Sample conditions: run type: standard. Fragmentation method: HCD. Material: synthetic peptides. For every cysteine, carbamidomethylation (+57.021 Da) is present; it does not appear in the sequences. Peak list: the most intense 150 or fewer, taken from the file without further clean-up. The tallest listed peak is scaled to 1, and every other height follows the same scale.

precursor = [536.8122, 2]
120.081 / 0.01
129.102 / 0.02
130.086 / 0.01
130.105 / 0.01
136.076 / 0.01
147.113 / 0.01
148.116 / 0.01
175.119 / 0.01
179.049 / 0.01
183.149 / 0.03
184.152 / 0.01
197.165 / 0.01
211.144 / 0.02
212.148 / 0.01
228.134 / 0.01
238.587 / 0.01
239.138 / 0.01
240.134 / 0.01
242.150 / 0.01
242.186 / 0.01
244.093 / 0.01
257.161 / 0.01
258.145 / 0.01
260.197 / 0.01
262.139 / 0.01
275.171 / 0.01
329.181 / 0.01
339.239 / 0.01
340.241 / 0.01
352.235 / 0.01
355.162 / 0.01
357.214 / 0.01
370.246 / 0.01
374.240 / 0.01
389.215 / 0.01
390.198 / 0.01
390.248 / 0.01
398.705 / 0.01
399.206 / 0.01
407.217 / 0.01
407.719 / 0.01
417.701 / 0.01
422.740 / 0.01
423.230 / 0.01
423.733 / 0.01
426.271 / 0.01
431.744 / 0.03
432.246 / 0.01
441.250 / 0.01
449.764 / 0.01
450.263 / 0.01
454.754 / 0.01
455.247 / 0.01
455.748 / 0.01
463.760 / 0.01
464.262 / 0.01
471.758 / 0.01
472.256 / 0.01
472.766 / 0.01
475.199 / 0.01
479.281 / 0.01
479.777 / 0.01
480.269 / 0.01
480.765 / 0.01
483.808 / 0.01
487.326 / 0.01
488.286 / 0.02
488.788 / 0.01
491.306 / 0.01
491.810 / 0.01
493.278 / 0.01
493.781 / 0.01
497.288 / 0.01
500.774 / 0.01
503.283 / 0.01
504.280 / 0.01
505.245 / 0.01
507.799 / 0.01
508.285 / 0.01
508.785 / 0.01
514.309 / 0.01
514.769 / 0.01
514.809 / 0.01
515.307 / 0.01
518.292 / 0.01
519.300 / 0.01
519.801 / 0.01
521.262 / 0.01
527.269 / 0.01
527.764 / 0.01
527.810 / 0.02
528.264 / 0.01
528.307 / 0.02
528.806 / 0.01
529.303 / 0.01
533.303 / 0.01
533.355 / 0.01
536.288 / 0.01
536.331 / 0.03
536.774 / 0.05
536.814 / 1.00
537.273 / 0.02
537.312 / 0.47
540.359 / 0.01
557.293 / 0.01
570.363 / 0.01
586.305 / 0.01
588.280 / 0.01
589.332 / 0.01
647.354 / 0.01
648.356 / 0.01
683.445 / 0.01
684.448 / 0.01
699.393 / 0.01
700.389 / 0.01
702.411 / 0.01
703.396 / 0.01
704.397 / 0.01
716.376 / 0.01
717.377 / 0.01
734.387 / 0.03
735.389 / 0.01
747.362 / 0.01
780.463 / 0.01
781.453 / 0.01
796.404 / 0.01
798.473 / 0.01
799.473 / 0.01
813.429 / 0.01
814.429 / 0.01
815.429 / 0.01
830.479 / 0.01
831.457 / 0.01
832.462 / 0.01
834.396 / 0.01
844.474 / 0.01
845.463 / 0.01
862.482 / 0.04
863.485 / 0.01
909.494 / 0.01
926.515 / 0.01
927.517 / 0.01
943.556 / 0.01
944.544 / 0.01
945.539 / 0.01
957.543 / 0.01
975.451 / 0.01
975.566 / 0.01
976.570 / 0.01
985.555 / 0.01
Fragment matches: 129.102 (y_1-H2O), 130.086 (y_1-NH3), 130.105 (y_1-H2O isotope), 147.113 (y_1), 148.116 (y_1 isotope), 183.149 (a_2), 184.152 (a_2 isotope), 211.144 (b_2), 212.148 (b_2 isotope), 228.134 (int. LN), 242.186 (y_2-H2O), 260.197 (y_2), 339.239 (b_3), 340.241 (b_3 isotope), 357.214 (y_3-NH3), 374.240 (y_3), 398.705 (b_7-NH3²⁺), 399.206 (b_7-NH3²⁺ isotope), 407.217 (b_7²⁺), 407.719 (b_7²⁺ isotope), 422.740 (y_7-H2O²⁺), 423.230 (y_7-NH3²⁺), 423.733 (y_7-NH3²⁺ isotope), 426.271 (b_4), 431.744 (y_7²⁺), 432.246 (y_7²⁺ isotope), 454.754 (b_8-H2O²⁺), 455.247 (b_8-NH3²⁺), 455.748 (b_8-NH3²⁺ isotope), 463.760 (b_8²⁺), 464.262 (b_8²⁺ isotope), 475.199 (int. SCLN), 479.281 (y_8-H2O²⁺), 487.326 (y_4), 488.286 (y_8²⁺), 488.788 (y_8²⁺ isotope), 527.810 (parent-H2O²⁺), 528.307 (parent-H2O²⁺ isotope), 528.806 (parent-H2O²⁺ 2nd isotope), 529.303 (parent-H2O²⁺ 3rd isotope), 536.814 (parent²⁺), 537.312 (parent²⁺ isotope), 586.305 (b_5), 647.354 (y_5), 648.356 (y_5 isotope), 716.376 (y_6-H2O), 717.377 (y_6-H2O isotope), 734.387 (y_6), 735.389 (y_6 isotope), 796.404 (b_7-NH3), 813.429 (b_7), 814.429 (b_7 isotope), 815.429 (b_7 2nd isotope), 844.474 (y_7-H2O), 845.463 (y_7-NH3), 862.482 (y_7), 863.485 (y_7 isotope), 909.494 (b_8-NH3), 926.515 (b_8), 927.517 (b_8 isotope), 975.566 (y_8), 976.570 (y_8 isotope)
Best hit: PLKSCLNIK
ID confidence: near certain
Calculated mass: 1071.6111 Da
Cleavages seen: 8 of 8
Residues whose order the peaks leave open: none